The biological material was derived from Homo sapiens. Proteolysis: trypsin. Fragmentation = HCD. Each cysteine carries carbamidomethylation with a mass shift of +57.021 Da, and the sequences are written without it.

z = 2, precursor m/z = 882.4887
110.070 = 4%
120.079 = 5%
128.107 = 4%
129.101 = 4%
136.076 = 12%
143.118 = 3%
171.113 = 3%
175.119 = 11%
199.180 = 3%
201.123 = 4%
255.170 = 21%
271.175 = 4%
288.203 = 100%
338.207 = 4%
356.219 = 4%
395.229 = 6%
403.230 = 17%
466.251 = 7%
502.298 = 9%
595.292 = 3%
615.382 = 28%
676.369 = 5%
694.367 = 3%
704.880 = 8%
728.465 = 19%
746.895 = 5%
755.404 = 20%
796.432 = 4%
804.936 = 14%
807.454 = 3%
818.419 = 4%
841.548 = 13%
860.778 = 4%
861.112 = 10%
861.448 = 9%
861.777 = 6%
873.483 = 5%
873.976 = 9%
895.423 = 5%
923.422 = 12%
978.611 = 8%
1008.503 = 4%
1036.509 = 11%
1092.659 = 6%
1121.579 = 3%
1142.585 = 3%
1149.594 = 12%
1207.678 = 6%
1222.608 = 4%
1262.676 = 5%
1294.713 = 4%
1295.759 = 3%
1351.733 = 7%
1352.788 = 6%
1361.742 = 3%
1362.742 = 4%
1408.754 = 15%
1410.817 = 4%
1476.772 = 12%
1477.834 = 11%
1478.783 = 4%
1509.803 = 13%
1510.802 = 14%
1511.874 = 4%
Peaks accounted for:
  110.070 immonium H
  128.107 a(1)
  175.119 y(1)
  201.123 VT internal
  255.170 b(2)
  271.175 y(2)-NH3
  288.203 y(2)
  338.207 b(3)-H2O
  356.219 b(3)
  395.229 b(4)-H2O
  403.230 y(3)
  502.298 y(4)
  615.382 y(5)
  676.369 y(12)++
  704.880 y(13)++
  728.465 y(6)
  746.895 y(14)-NH3++
  755.404 y(14)++
  796.432 y(15)-NH3++
  804.936 y(15)++
  841.548 y(7)
  873.483 precursor-H2O++
  873.976 precursor-NH3++
  895.423 a(9)
  923.422 b(9)
  978.611 y(8)
  1036.509 b(10)
  1092.659 y(9)
  1149.594 b(11)
  1207.678 y(10)
  1262.676 b(12)
  1294.713 y(11)
  1351.733 y(12)
  1361.742 b(13)
  1362.742 b(13) iso1
  1408.754 y(13)
  1476.772 b(14)
  1509.803 y(14)
  1510.802 y(14) iso1
Ranked matches:
#1 [Acetyl]-IVTGGSDNHLILVDLR (prob. 0.99)
PTMs: acetylation on the N-terminus; Molecular formula: C77H130N22O25; Mass error: +2.9 ppm; Share of listed intensity explained: 78%; Protein: Serine hydroxymethyltransferase, cytosolic (SHMT1, P34896); Location: 349-364; Observed mass: 1762.963 Da